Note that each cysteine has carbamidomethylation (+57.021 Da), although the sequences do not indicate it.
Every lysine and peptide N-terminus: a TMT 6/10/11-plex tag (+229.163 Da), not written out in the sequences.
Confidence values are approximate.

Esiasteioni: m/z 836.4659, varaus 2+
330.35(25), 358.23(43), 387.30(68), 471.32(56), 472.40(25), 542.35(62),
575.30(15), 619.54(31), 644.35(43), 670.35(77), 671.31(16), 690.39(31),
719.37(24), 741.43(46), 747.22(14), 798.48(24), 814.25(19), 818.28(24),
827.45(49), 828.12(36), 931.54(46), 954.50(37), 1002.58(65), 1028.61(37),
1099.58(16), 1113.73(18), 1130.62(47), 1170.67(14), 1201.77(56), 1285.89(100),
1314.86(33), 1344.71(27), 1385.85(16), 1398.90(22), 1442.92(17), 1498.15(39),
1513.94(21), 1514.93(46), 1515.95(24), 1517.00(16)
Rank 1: GALAQAGTEAADIVR
Confidence in the match: 99%
Molecular formula: C68[13C]4H123N20[15N]O24
Monoisotopic mass: 1670.9154 Da
Matched intensity: 60%
Bond coverage: 12 of 14
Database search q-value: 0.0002
Protein match: Flagellar protofilament ribbon protein rib74 (PAPYR_6646, A0ABQ8UEV6)
Position in protein: 525-539
Neutral mass: 1670.917 Da
Residues whose order the peaks leave open: T8-E9, V14-R15
Assignments:
  387.30 y(3)
  644.35 y(6)
  931.54 y(9)
  1002.58 y(10)
  1130.62 y(11)
  1201.77 y(12)
  1314.86 y(13)
  1385.85 y(14)
  358.23 b(2)
  471.32 b(3)
  542.35 b(4)
  670.35 b(5)
  741.43 b(6)
  798.48 b(7)
  1028.61 b(9)
  1099.58 b(10)
  1170.67 b(11)
  1398.90 b(13)
  330.35 a(2)
  827.45 parent-H2O 2+
  671.31 b(5) isotope

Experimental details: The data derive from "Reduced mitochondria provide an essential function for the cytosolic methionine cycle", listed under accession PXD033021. Sample origin: Paratrimastix pyriformis. Peptides were generated by digestion with trypsin. Spectra were recorded on Orbitrap Fusion using CID fragmentation. MS2 resolution: low (0.5 m/z tolerance).